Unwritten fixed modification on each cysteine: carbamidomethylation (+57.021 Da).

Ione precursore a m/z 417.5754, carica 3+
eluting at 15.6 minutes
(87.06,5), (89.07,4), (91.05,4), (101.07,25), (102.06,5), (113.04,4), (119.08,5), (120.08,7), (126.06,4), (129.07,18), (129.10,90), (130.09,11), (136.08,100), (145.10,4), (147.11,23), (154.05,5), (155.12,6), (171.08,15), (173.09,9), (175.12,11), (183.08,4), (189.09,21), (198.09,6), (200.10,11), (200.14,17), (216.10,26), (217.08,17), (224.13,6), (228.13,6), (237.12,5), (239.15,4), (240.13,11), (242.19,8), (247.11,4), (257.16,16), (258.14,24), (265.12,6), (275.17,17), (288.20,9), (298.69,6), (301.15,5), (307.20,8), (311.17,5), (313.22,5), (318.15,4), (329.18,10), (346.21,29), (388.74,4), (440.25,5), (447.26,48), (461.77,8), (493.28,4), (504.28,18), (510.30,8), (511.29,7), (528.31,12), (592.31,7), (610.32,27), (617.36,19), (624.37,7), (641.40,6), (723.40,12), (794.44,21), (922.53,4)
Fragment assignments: y(1) +K at 147.11 | y(2) +Q at 275.17 | y(3) +A at 346.21 | y(4) +T at 447.26 | y(4)^2 at 224.13 | y(5) +Y at 610.32 | y(6) +L at 723.40 | y(7) +A at 794.44 | y(8) +K at 922.53 | y(8)^2 at 461.77 | b(2) +TN at 216.10 | b(3) +L at 329.18 | b(5) +KA at 528.31 | b(6) +L at 641.40 | y(1)-H2O at 129.10 | y(1)-NH3 at 130.09 | y(2)-H2O at 257.16 | y(2)-NH3 at 258.14 | y(5)-H2O at 592.31 | b(2)-H2O at 198.09 | b(3)-H2O at 311.17 | b(4)-NH3 at 440.25 | b(5)-H2O at 510.30 | b(5)-NH3 at 511.29 | b(6)-NH3 at 624.37 | internal-TA-CO at 145.10 | internal-TA at 173.09 | internal-AQ at 200.10 | internal-KA at 200.14 | internal-NL at 228.13 | internal-YT-CO at 237.12 | internal-LK at 242.19 | internal-YT-H2O at 247.11 | internal-YT at 265.12 | internal-TAQ at 301.15 | internal-LKA at 313.22 | imm(N) at 87.06 | imm(Q) at 101.07 | imm(Y) at 136.08
Proposed sequence: TNLKALYTAQK, 0.99
Calculated mass: 1249.7030 Da; Matched intensity: 75%; Bond coverage: 9 of 10; Protein: Type IV major pilin protein PilA (pilA, Q59589); Protein's organism: Myxococcus xanthus; Measured neutral mass: 1249.704 Da; Residues the ladder does not order: T1-N2

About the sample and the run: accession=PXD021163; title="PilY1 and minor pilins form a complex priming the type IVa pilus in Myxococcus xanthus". The sample originates from Myxococcus xanthus DK 1622. Conditions of this sample: strain: DK1622 derivative. The sample was digested using trypsin. These spectra were measured on Q Exactive.